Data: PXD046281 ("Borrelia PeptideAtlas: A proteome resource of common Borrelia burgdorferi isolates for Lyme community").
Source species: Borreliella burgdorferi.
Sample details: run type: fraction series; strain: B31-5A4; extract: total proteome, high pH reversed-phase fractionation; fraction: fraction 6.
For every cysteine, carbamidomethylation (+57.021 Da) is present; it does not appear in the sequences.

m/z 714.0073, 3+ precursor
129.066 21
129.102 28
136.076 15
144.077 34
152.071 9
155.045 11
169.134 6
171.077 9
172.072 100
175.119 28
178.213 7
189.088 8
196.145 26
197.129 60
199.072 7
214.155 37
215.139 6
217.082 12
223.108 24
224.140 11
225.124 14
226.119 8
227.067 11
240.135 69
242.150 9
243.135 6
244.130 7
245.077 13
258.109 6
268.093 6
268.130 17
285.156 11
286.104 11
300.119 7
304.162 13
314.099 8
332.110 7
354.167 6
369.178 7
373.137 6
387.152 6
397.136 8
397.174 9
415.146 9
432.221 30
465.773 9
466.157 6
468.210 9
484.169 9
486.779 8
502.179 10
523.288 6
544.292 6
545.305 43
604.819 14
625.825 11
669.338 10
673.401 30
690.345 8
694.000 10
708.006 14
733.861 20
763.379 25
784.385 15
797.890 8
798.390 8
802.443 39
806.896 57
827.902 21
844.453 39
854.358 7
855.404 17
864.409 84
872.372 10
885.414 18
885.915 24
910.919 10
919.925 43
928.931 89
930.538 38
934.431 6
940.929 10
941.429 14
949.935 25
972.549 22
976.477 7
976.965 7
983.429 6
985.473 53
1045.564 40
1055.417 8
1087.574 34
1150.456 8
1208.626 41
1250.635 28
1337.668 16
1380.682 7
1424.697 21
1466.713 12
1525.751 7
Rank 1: [Acetyl]-QIEDSTSEYDKEKLQER
Posterior probability: 0.98
PTMs: acetylation on the N-terminus; Calculated mass: 2138.9968 Da; Precursor neutral mass: 2139.000 Da; Order not shown by the fragments: none
Annotated peaks: 136.076 immonium Y; 171.077 b1; 175.119 y1; 189.088 internal ST; 199.072 internal SE-18; 214.155 internal LQ-28; 215.139 internal IE-28; 217.082 internal SE; 225.124 internal IE-18; 227.067 internal ED-18; 242.150 internal LQ; 243.135 internal IE; 244.130 internal DK; 245.077 internal ED; 258.109 internal QE; 304.162 y2; 314.099 internal EDS-18; 332.110 internal EDS; 432.221 y3; 465.773 y7^2+; 523.288 y8^2+; 545.305 y4; 604.819 y9^2+; 669.338 y10^2+; 673.401 y5; 708.006 p-18^3+; 763.379 y12^2+; 797.890 y13-18^2+; 798.390 y13-17^2+; 802.443 y6; 806.896 y13^2+; 855.404 y14-18^2+; 864.409 y14^2+; 919.925 y15-18^2+; 928.931 y15^2+; 930.538 y7; 976.965 y16-17^2+; 985.473 y16^2+; 1045.564 y8; 1208.626 y9; 1337.668 y10; 1424.697 y11; 1525.751 y12